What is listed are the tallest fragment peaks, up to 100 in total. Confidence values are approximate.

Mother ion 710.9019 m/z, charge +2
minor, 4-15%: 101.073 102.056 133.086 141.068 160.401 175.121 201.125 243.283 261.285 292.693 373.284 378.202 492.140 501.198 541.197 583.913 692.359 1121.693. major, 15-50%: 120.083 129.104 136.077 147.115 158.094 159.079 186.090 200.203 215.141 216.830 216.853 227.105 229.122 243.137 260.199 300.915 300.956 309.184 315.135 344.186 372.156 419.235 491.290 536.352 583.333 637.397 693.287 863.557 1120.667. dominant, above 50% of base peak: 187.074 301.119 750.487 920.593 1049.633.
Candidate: DANAEGILTYLLK
Conf.: 0.90
PTMs: none
Formula: C64H105N15O21
Calculated mass: 1419.7609 Da
Precursor error: +19.9 ppm
Bond coverage: 11 of 12
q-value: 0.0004
Measured neutral mass: 1419.789 Da
Fragment matches:
ion	m/z
y8	920.593
b3	301.119
y6	750.487
y9	1049.633
b2	187.074
a2	159.079
b4	372.156
y5	637.397
int(LT)	215.141
y10	1120.667
int(AN)	186.090
y1	147.115
y2	260.199
int(AN-CO)	158.094
Y immonium	136.077
y4	536.352
int(NAE)	315.135
y1-H2O	129.104
int(ILTY)	491.290
y7	863.557
b5	501.198
E immonium	102.056
y3	373.284
b6-NH3	541.197

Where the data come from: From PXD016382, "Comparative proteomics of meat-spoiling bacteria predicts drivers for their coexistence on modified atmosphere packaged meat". Recorded for this sample: material: bacterial cells; medium: meat simulation medium; time: exponential growth phase. The proteins had been digested by trypsin. Peptides were fragmented with HCD and the spectra were recorded on Q Exactive HF-X.